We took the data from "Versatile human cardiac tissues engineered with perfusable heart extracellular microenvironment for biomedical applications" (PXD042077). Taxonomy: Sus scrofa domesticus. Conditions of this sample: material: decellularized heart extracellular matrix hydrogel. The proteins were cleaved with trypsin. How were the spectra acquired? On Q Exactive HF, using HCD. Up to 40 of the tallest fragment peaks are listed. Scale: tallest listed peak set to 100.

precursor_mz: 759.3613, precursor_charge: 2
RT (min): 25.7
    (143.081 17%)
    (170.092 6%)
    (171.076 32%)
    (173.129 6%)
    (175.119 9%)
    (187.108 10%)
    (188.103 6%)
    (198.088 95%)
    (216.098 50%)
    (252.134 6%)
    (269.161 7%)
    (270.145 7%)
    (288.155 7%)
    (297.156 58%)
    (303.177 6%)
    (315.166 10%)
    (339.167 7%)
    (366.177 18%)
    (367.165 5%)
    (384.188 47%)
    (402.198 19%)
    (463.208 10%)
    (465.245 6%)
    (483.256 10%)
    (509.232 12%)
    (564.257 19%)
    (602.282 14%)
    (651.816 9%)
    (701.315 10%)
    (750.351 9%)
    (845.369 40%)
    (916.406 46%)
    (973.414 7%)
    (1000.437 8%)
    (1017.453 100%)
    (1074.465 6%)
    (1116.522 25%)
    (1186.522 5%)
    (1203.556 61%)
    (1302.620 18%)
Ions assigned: 175.119 -> y1 | 303.177 -> y2 | 463.208 -> y3 | 564.257 -> y4 | 701.315 -> y5 | 845.369 -> y7 | 916.406 -> y8 | 1017.453 -> y9 | 509.232 -> y9++ | 1116.522 -> y10 | 1203.556 -> y11 | 602.282 -> y11++ | 1302.620 -> y12 | 651.816 -> y12++ | 216.098 -> b2 | 315.166 -> b3 | 402.198 -> b4 | 1186.522 -> y11-NH3 | 198.088 -> b2-H2O | 297.156 -> b3-H2O | 384.188 -> b4-H2O | 483.256 -> b5-H2O | 188.103 -> a2 | 750.351 -> precursor-H2O++ | 187.108 -> VS internal | 270.145 -> TVS-H2O internal | 288.155 -> TVS internal
Shortlist:
* [+57.0215]-GTVSVTASGHTC[+57.0215]QR (confidence 75%)